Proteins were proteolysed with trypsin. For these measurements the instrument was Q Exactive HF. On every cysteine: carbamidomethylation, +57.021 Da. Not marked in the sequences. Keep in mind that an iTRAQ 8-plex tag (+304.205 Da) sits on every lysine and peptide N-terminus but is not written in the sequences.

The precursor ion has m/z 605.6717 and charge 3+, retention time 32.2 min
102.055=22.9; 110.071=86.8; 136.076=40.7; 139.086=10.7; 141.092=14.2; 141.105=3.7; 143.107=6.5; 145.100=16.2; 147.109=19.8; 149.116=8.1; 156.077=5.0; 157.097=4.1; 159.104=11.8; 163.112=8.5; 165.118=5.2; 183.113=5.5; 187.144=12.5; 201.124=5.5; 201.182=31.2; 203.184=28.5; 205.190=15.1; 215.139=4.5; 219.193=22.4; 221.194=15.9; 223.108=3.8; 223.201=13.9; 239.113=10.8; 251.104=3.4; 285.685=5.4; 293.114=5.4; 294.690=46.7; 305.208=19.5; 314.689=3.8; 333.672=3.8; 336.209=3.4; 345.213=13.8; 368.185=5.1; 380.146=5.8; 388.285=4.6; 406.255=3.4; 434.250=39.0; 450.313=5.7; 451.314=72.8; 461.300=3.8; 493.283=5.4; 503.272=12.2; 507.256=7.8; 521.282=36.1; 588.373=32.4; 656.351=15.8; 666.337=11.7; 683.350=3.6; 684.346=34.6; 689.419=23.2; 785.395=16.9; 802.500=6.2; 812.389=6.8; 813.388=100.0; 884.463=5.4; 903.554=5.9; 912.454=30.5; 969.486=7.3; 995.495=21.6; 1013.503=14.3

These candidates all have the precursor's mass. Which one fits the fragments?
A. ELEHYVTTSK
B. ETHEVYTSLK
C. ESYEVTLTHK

Answer: C
Series b and y, matched ions: 2 for A, 2 for B and 13 for C.

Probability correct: 99%
Labelled peaks: Imm-E = 102.055, Imm-H = 110.071, Imm-Y = 136.076, int(TL-CO) = 187.144, int(TL) = 215.139, int(TH) = 239.113, y2²⁺ = 294.690, whole tag = 305.208, y3-H2O²⁺ = 336.209, y3²⁺ = 345.213, a1 = 406.255, b1 = 434.250, y1 = 451.314, a2 = 493.283, b2-H2O = 503.272, b2 = 521.282, y2 = 588.373, a3 = 656.351, b3-H2O = 666.337, b3 = 684.346, y3 = 689.419, a4 = 785.395, y4 = 802.500, b4 = 813.388, a5 = 884.463, y5 = 903.554, b5 = 912.454, b6-H2O = 995.495, b6 = 1013.503